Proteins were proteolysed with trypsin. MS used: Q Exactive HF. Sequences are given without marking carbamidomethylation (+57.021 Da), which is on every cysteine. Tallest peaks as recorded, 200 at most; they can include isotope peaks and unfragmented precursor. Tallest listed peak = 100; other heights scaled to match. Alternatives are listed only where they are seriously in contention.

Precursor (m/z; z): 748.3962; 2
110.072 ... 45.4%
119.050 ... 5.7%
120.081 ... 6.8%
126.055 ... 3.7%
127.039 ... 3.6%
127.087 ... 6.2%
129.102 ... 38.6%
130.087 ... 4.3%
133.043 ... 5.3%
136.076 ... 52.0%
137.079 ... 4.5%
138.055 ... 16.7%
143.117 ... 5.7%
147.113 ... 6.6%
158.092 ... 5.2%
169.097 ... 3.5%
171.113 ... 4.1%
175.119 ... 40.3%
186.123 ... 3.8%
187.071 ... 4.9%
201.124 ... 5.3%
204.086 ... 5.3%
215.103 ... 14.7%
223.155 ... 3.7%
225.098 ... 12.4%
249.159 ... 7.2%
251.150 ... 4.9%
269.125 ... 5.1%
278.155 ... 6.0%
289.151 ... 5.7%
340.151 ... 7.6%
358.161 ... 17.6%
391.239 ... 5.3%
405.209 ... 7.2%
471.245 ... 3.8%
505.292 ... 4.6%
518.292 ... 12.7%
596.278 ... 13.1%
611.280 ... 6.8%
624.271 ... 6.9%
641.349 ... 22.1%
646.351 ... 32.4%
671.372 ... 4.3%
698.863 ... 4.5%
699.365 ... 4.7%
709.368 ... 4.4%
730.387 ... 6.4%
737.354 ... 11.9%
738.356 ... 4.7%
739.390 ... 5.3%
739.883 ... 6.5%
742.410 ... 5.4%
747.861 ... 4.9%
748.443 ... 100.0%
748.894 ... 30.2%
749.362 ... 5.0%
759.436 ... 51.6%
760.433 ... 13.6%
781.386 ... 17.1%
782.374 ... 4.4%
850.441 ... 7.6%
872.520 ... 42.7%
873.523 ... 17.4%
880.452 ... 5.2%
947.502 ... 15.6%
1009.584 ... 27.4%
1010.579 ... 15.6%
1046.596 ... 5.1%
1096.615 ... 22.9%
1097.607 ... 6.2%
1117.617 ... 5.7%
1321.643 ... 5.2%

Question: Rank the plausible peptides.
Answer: VDGQSHLIQLTER (very high)

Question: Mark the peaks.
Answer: 110.072 (Imm-H); 158.092 (y1-NH3); 175.119 (y1); 215.103 (b2); 223.155 (internal-HL-CO); 225.098 (internal-SH); 251.150 (internal-HL); 405.209 (y3); 505.292 (y8^2); 518.292 (y4); 596.278 (a6); 624.271 (b6); 641.349 (y11^2); 646.351 (y5); 698.863 (y12^2); 699.365 (y12^2+i); 709.368 (a7); 737.354 (b7); 738.356 (b7+i); 739.390 (p-H2O^2); 739.883 (p-NH3^2); 742.410 (y6-NH3); 759.436 (y6); 760.433 (y6+i); 850.441 (b8); 872.520 (y7); 873.523 (y7+i); 1009.584 (y8); 1010.579 (y8+i); 1096.615 (y9)